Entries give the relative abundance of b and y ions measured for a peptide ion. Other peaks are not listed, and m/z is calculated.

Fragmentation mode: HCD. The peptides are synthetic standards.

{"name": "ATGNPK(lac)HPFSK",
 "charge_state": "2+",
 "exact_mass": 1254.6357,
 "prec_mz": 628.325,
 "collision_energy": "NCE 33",
 "x": [147.113,173.092,234.145,344.156,381.213,456.751,478.266,511.756,513.772,542.283,592.807,615.325,641.325,778.384,815.441,912.494,1022.505,1026.537,1083.558],
 "intensity": [0.086,0.319,0.228,0.121,0.129,0.528,0.649,0.021,0.040,0.101,0.145,0.240,0.035,0.110,0.092,1.000,0.022,0.052,0.222],
 "ion": ["y1","b2","y2","b4","y3","y7(2+)","y4","b9(2+)","y8(2+)","y9(2+)","y10(2+)","y5","b6","b7","y6","y7","b9","y8","y9"]}

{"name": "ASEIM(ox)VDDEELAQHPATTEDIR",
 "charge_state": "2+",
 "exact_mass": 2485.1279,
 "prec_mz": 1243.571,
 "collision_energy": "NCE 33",
 "x": [175.119,288.119,288.203,401.203,548.238,805.394,805.405,902.458,1039.517,1167.575,1238.612,1351.696,1480.739,1839.836],
 "intensity": [0.063,0.116,0.715,0.086,0.055,0.087,0.087,1.000,0.403,0.136,0.215,0.192,0.061,0.075],
 "ion": ["y1","b3","y2","b4","b5","y14(2+)","y7","y8","y9","y10","y11","y12","y13","y16"]}

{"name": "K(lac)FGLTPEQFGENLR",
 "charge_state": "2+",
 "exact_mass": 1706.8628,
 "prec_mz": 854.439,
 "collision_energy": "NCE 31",
 "x": [175.119,288.203,348.192,402.246,405.213,423.224,487.253,518.297,531.289,545.270,588.310,595.794,619.345,652.336,735.378,845.440,863.437,992.480,1089.532,1120.567,1190.580,1303.664,1306.631,1360.686,1420.674,1507.754],
 "intensity": [0.253,0.030,0.286,0.097,0.589,0.029,0.003,0.074,0.023,0.135,0.100,0.019,0.059,0.038,0.073,0.108,0.112,0.040,1.000,0.004,0.256,0.055,0.013,0.306,0.004,0.042],
 "ion": ["y1","y2","b2","y3","b3","b7(2+)","b8(2+)","b4","y4","y9(2+)","y5","y10(2+)","b5","y11(2+)","y6","b7","y7","y8","y9","b9","y10","y11","b11","y12","b12","y13"]}

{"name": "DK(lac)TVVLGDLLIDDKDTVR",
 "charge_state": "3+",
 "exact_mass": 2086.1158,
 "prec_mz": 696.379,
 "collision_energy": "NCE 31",
 "x": [175.119,209.103,274.187,309.682,316.150,375.235,417.198,424.709,481.251,490.262,537.793,594.335,615.335,618.357,651.849,680.359,728.419,733.384,735.390,736.901,785.440,786.436,799.438,835.970,848.411,886.494,900.467,907.475,961.495,1074.579,1187.663,1302.690,1359.711,1472.796,1571.864],
 "intensity": [0.248,0.036,0.058,0.014,0.700,0.150,0.630,0.038,0.082,0.120,0.232,0.091,0.212,0.164,0.165,0.511,0.055,0.296,0.008,0.604,0.038,1.000,0.013,0.191,0.486,0.264,0.071,0.005,0.642,0.654,0.149,0.023,0.234,0.175,0.047],
 "ion": ["y1","b3(2+)","y2","y5(2+)","b2","y3","b3","y7(2+)","y8(2+)","y4","y9(2+)","y10(2+)","b5","y5","y11(2+)","y12(2+)","b6","y6","b13(2+)","y13(2+)","b7","y14(2+)","b14(2+)","y15(2+)","y7","y16(2+)","b8","b16(2+)","y8","y9","y10","y11","y12","y13","y14"]}